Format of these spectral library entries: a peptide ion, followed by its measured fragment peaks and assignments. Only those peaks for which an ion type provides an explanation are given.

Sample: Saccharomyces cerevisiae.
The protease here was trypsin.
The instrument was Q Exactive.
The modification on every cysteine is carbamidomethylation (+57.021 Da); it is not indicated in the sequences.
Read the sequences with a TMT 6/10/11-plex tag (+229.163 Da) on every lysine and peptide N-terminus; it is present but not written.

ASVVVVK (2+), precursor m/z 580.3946
230.171 Th, 999 "intact tag"
273.213 Th, 170 "a1"
286.177 Th, 44 "internal-SVV"
301.208 Th, 203 "b1"
360.245 Th, 50 "a2"
370.230 Th, 20 "b2-H2O"
376.277 Th, 452 "y1"
385.245 Th, 25 "internal-SVVV"
388.240 Th, 272 "b2"
459.314 Th, 140 "a3"
469.299 Th, 36 "b3-H2O"
475.345 Th, 253 "y2"
487.309 Th, 331 "b3"
558.383 Th, 49 "a4"
571.392 Th, 38 "parent-H2O^2+"
574.414 Th, 224 "y3"
586.378 Th, 429 "b4"
657.451 Th, 27 "a5"
673.483 Th, 188 "y4"
685.446 Th, 344 "b5"
772.551 Th, 50 "y5"
784.517 Th, 103 "b6"
859.584 Th, 116 "y6"
Conf.: 99%

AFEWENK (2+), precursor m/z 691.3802
120.081 Th, 78 "immonium F"
230.171 Th, 999 "intact tag"
273.213 Th, 90 "a1"
301.208 Th, 267 "b1"
376.277 Th, 186 "y1"
448.276 Th, 50 "b2"
490.321 Th, 52 "y2"
549.325 Th, 60 "a3"
577.318 Th, 108 "b3"
619.362 Th, 35 "y3"
763.398 Th, 44 "b4"
805.441 Th, 53 "y4"
892.441 Th, 36 "b5"
1081.557 Th, 45 "y6"
Conf.: 99%

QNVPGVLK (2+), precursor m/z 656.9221
155.082 Th, 60 "internal-PG"
230.171 Th, 912 "intact tag"
254.151 Th, 68 "internal-VPG"
330.235 Th, 170 "a1"
358.230 Th, 322 "b1"
359.250 Th, 23 "y1-NH3"
367.234 Th, 25 "internal-PGVL"
376.277 Th, 393 "y1"
444.279 Th, 146 "a2"
472.273 Th, 726 "b2"
489.362 Th, 191 "y2"
543.347 Th, 447 "a3"
554.316 Th, 28 "b3-NH3"
571.341 Th, 379 "b3"
588.430 Th, 58 "y3"
645.451 Th, 77 "y4"
648.411 Th, 81 "parent-NH3^2+"
725.417 Th, 69 "b5"
742.504 Th, 999 "y5"
796.488 Th, 65 "a6"
824.485 Th, 108 "b6"
841.573 Th, 56 "y6"
937.570 Th, 35 "b7"
955.620 Th, 71 "y7"
Conf.: 99%

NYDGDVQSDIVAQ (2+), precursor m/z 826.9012
136.077 Th, 19 "immonium Y"
147.077 Th, 294 "y1"
201.088 Th, 67 "y2-NH3"
218.114 Th, 172 "y2"
228.135 Th, 26 "internal-VQ"
230.171 Th, 338 "intact tag"
313.115 Th, 70 "internal-QSD-H2O"
317.183 Th, 19 "y3"
331.126 Th, 45 "internal-QSD"
344.214 Th, 73 "b1"
479.283 Th, 21 "a2"
507.278 Th, 44 "b2"
622.305 Th, 211 "b3"
679.326 Th, 58 "b4"
776.343 Th, 27 "b5-H2O"
777.328 Th, 26 "b5-NH3"
794.354 Th, 999 "b5"
865.426 Th, 25 "a6"
893.422 Th, 312 "b6"
1021.480 Th, 92 "b7"
1205.527 Th, 35 "b9-H2O"
1206.515 Th, 35 "b9-NH3"
1223.541 Th, 464 "b9"
1336.624 Th, 45 "b10"
Conf.: 99%

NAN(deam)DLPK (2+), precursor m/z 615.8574
230.171 Th, 866 "intact tag"
316.219 Th, 115 "a1"
344.214 Th, 407 "b1"
376.277 Th, 319 "y1"
387.256 Th, 183 "a2"
415.251 Th, 217 "b2"
473.330 Th, 999 "y2"
513.251 Th, 45 "b3-NH3"
530.278 Th, 723 "b3"
568.403 Th, 52 "y3-H2O"
586.414 Th, 516 "y3"
606.855 Th, 35 "parent-H2O^2+"
607.346 Th, 81 "parent-NH3^2+"
627.294 Th, 27 "b4-H2O"
628.279 Th, 53 "b4-NH3"
645.305 Th, 832 "b4"
683.430 Th, 17 "y4-H2O"
701.441 Th, 468 "y4"
730.395 Th, 80 "a5"
758.390 Th, 224 "b5"
798.457 Th, 14 "y5-H2O"
799.443 Th, 19 "y5-NH3"
816.468 Th, 165 "y5"
855.445 Th, 24 "b6"
887.505 Th, 101 "y6"
Conf.: 99%

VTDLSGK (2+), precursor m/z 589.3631
201.124 Th, 17 "internal-LS"
217.082 Th, 27 "internal-TD"
230.171 Th, 999 "intact tag"
301.245 Th, 256 "a1"
329.239 Th, 242 "b1"
376.277 Th, 148 "y1"
402.292 Th, 16 "a2"
430.287 Th, 78 "b2"
433.298 Th, 175 "y2"
520.331 Th, 218 "y3"
527.304 Th, 17 "b3-H2O"
545.314 Th, 556 "b3"
580.360 Th, 50 "parent-H2O^2+"
630.405 Th, 25 "a4"
633.415 Th, 361 "y4"
658.399 Th, 111 "b4"
717.438 Th, 25 "a5"
745.432 Th, 98 "b5"
748.442 Th, 103 "y5"
802.453 Th, 48 "b6"
831.478 Th, 19 "y6-H2O"
849.489 Th, 332 "y6"
Conf.: 99%